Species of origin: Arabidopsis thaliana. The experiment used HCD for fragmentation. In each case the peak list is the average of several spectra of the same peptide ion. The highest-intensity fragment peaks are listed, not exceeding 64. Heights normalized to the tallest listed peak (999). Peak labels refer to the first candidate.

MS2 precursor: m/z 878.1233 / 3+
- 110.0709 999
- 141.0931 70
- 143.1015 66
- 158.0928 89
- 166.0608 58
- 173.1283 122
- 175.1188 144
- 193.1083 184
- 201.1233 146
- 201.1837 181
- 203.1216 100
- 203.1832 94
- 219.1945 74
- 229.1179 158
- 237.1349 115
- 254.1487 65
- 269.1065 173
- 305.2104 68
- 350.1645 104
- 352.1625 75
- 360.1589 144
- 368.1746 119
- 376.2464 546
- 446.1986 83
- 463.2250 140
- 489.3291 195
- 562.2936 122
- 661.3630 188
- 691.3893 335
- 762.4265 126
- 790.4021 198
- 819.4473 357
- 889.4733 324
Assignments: 110.0709 = imm H, 376.2464 = b1, 819.4473 = b6, 691.3893 = b4, 889.4733 = y9, 790.4021 = y8, 489.3291 = b2, 661.3630 = y7, 269.1065 = int HM, 229.1179 = int VE, 201.1233 = int LS, 175.1188 = y1, 360.1589 = int MVE, 463.2250 = y5, 762.4265 = b5, 562.2936 = y6, 173.1283 = int LS-CO, 368.1746 = int VHM, 237.1349 = int VH, 158.0928 = y1-NH3, 446.1986 = y5-NH3, 352.1625 = int DVH, 305.2104 = tag ion
Rank 1: (itraq8)-ALSDAGLTVEDVHMVEVVGSGSR (99%)
Chemical formula: C104[13C]7H186N31[15N]O39S
Calculated mass: 2631.3481 Da
Source protein: Heat shock 70 kDa protein 15 (HSP70-15, F4HQD4)
Species: Arabidopsis thaliana
Residues whose order the peaks leave open: S3-D4, L7-M14, G19-S22